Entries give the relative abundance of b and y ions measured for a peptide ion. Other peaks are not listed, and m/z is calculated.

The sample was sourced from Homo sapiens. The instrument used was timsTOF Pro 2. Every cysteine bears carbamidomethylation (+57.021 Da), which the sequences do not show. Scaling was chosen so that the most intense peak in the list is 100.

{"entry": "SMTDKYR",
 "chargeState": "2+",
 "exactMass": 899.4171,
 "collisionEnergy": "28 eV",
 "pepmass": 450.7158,
 "mass": [338.182,682.352,813.392,581.304,466.277,435.154],
 "rel": [100,72,56,55,39,32],
 "assignment": ["y2","y5","y6","y4","y3","b4"]}

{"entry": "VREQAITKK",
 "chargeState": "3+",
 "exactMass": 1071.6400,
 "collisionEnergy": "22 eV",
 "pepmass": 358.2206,
 "mass": [376.255,385.219,256.177,584.315,513.278,489.340,697.399],
 "rel": [100,82,73,61,39,33,33],
 "assignment": ["y3","b3","b2","b5","b4","y4","b6"]}

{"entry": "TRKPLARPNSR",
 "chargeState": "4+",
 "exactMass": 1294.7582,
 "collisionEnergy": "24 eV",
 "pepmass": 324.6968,
 "mass": [473.247,350.696,386.251,455.764,315.178,262.151,407.238,629.348,376.194,258.156],
 "rel": [100,85,81,67,53,44,33,29,15,14],
 "assignment": ["y4","y6^2","b3","y8^2","y5^2","y2","y7^2","y5","y3","b2"]}

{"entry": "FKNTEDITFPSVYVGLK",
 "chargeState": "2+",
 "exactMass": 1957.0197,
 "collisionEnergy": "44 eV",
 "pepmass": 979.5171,
 "mass": [1110.619,862.503,949.463,390.214,276.171,1338.730,735.331,1223.703,1096.531,620.304,1568.821],
 "rel": [100,95,88,79,55,55,35,32,27,14,14],
 "assignment": ["y10","y8","b8","b3","b2","y12","b6","y11","b9","b5","y14"]}

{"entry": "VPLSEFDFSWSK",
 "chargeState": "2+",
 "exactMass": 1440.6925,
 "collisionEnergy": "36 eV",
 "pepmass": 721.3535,
 "mass": [1132.495,197.128,507.256,1245.579,420.224,654.325,526.287,1208.562,310.213,1045.463,397.245,769.352,916.420,1342.631,1022.483],
 "rel": [100,77,75,71,68,66,60,52,51,42,40,32,32,20,15],
 "assignment": ["y9","b2","y4","y10","y3","y5","b5","b10","b3","y8","b4","y6","y7","y11","b9"]}

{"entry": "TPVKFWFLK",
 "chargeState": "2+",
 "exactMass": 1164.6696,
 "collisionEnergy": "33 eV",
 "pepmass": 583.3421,
 "mass": [759.419,868.508,740.413,426.271,573.340,906.487,260.197,407.265,298.176,967.576,593.345,1019.571],
 "rel": [100,89,83,78,66,47,43,37,34,17,13,13],
 "assignment": ["b6","y6","y5","b4","b5","b7","y2","y3","b3","y7","y4","b8"]}

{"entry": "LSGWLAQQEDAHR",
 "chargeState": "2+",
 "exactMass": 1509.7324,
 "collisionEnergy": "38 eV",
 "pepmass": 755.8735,
 "mass": [444.224,1067.523,755.343,628.345,954.439,883.402,756.404,557.308,383.215,1253.602,627.284,312.178,1199.569,1336.628,1128.532,1397.656,498.242,1013.505,1310.624,258.145],
 "rel": [100,70,58,54,54,50,41,40,30,30,29,13,13,12,12,12,11,10,10,5],
 "assignment": ["b4","y9","y6","b6","y8","y7","b7","b5","y3","y10","y5","y2","b11","b12","b10","y12","y4","b9","y11","b3"]}

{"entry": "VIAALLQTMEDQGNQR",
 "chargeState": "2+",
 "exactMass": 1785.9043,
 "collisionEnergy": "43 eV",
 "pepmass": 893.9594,
 "mass": [355.234,468.318,717.327,846.370,602.300,474.242,1078.458,581.402,709.461,1432.685,284.197,1319.601,213.160,977.411,941.549,810.508,1206.517,303.178,417.220,1503.722],
 "rel": [100,64,59,59,55,50,46,34,29,27,25,23,23,20,16,15,15,6,6,6],
 "assignment": ["b4","b5","y6","y7","y5","y4","y9","b6","b7","y12","b3","y11","b2","y8","b9","b8","y10","y2","y3","y13"]}

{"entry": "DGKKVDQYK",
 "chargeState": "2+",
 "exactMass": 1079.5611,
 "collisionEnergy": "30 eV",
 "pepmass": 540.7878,
 "mass": [553.262,528.314,643.341,652.330,301.151,438.235,780.425,908.520],
 "rel": [100,84,78,72,38,34,34,34],
 "assignment": ["y4","b5","b6","y5","b3","y3","y6","y7"]}

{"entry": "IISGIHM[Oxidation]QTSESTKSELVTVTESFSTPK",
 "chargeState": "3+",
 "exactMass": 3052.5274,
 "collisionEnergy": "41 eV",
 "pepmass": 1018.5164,
 "mass": [345.213,979.499,997.514,666.346,896.436,1414.187,579.314,873.422,1405.692,995.504,1079.542,1213.588,1195.620,929.964,1308.705,877.465,1096.552],
 "rel": [100,97,95,85,73,73,71,65,59,56,55,42,35,23,17,15,15],
 "assignment": ["y3","b18^2","b9","y6","y8","y26^2","y5","b16^2","b26^2","y9","y20^2","b11","y11","b17^2","y12","y16^2","y10"]}

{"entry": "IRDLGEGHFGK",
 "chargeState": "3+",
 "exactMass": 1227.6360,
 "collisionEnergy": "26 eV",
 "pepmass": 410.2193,
 "mass": [385.219,555.325,741.389,731.347,439.728,674.326,878.448,488.262,684.367,545.283,351.203,270.192,498.303,366.177],
 "rel": [100,62,48,45,38,30,23,21,21,17,16,15,12,6],
 "assignment": ["b3","b5","b7","y7","b8^2","y6","b8","y4","b6","y5","y3","b2","b4","y7^2"]}